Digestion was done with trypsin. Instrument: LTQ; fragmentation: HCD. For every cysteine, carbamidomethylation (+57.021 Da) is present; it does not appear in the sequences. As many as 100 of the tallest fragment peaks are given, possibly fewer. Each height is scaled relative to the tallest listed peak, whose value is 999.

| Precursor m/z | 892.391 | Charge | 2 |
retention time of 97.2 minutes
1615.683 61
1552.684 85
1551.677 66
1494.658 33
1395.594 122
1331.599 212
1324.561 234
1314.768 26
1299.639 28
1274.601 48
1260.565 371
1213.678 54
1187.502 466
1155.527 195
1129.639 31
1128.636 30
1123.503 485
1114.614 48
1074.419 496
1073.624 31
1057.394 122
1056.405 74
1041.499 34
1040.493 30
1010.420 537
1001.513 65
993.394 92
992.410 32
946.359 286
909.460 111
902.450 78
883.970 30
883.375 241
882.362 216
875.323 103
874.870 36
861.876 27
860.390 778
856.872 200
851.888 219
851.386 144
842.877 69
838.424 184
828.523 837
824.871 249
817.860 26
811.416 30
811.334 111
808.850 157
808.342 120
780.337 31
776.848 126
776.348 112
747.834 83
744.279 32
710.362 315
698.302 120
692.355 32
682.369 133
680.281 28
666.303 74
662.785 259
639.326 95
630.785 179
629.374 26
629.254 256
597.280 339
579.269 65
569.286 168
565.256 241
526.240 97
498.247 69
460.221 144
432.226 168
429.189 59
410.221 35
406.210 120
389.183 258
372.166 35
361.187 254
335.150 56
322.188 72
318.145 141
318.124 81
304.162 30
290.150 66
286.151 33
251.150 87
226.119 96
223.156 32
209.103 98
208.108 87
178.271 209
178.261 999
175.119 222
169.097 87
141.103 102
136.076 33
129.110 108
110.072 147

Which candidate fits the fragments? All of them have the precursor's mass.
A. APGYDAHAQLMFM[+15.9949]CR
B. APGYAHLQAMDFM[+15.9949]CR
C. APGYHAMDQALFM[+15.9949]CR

Answer B: APGYAHLQAMDFM[+15.9949]CR. Matched b and y ions stand at 12 for A, 25 for B and 15 for C.

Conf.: 99%
Marked peaks: imm. H = 110.072, imm. Y = 136.076, a2 = 141.103, b2 = 169.097, y1 = 175.119, b3-H2O = 208.108, b3 = 226.119, y2-NH3 = 318.124, int(PGY) = 318.145, int(AHL) = 322.188, y2 = 335.150, a4 = 361.187, int(YAH) = 372.166, b4 = 389.183, int(GYAH) = 429.189, a5 = 432.226, b5 = 460.221, int(PGYAH) = 526.240, y4-CH4SO = 565.256, a6 = 569.286, b6-H2O = 579.269, b6 = 597.280, y4 = 629.254, y10-CH4SO 2+ = 630.785, int(PGYAHL) = 639.326, y10 2+ = 662.785, y11-CH4SO 2+ = 666.303, y5-CH4SO = 680.281, a7 = 682.369, b7-H2O = 692.355, y11 2+ = 698.302, b7 = 710.362, y5 = 744.279, y13-CH4SO 2+ = 776.348, y13-CH4SO 2+ isotope = 776.848, y13 2+ = 808.342, y13 2+ isotope = 808.850, y14-CH4SO 2+ = 824.871, b8 = 838.424, y14 2+ = 856.872, prec-CH4SO 2+ = 860.390, y6 = 875.323, y7-CH4SO = 882.362, b9 = 909.460, y7 = 946.359, y8-CH4SO = 1010.420, b10 = 1040.493, b10 isotope = 1041.499, y8-H2O = 1056.405, y8-NH3 = 1057.394, y8 = 1074.419, y9-CH4SO = 1123.503, b11 = 1155.527, y9 = 1187.502, y10-CH4SO = 1260.565, y10 = 1324.561, y11-CH4SO = 1331.599, y11 = 1395.594, y12-CH4SO = 1494.658, y13-CH4SO = 1551.677, y13-CH4SO isotope = 1552.684, y13 = 1615.683